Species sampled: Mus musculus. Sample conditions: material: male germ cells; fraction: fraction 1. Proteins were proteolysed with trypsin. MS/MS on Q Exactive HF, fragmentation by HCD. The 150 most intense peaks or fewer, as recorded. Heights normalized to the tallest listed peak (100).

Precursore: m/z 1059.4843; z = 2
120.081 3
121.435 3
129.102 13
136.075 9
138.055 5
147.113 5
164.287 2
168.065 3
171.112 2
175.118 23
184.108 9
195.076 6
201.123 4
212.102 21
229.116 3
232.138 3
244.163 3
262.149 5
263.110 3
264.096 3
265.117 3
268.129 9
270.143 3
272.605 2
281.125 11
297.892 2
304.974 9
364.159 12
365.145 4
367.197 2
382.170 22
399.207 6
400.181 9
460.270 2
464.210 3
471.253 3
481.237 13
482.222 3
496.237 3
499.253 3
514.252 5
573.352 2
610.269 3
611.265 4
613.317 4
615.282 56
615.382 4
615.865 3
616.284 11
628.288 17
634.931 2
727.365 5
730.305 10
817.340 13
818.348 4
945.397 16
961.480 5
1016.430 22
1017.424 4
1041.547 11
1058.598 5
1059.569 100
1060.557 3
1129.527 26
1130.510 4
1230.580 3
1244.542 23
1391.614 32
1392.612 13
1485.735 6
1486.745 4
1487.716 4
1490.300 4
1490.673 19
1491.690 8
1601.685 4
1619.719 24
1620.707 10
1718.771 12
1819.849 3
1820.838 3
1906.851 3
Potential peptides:
- NPSTVEVFDLAQSN(deam)SEHSR (0.99)
Mods: deamidation on N14
Monoisotopic mass: 2116.9661 Da
Precursor mass error: -5.7 ppm
Share of listed intensity explained: 61%
Order taken from the database: N1-P2, S15-E16
Interpreted peaks: 175.12 y1, 262.15 y2, 399.21 y3, 615.28 y5, 730.31 y6, 817.34 y7, 945.40 y8, 1016.43 y9, 1129.53 y10, 1244.54 y11, 1391.61 y12, 1490.67 y13, 1619.72 y14, 1718.77 y15, 1819.85 y16, 1906.85 y17, 212.10 b2, 400.18 b4, 499.25 b5, 628.29 b6, 727.37 b7, 1601.69 y14-H2O, 195.08 b2-NH3, 281.13 b3-H2O, 382.17 b4-H2O, 481.24 b5-H2O, 482.22 b5-NH3, 610.27 b6-H2O, 611.27 b6-NH3, 184.11 a2, 471.25 a5, 201.12 int TV, 229.12 int VE, 613.32 int PSTVEV, 120.08 immonium F, 616.28 y5 M+1, 818.35 y7 M+1, 1392.61 y12 M+1, 1820.84 y16 M+1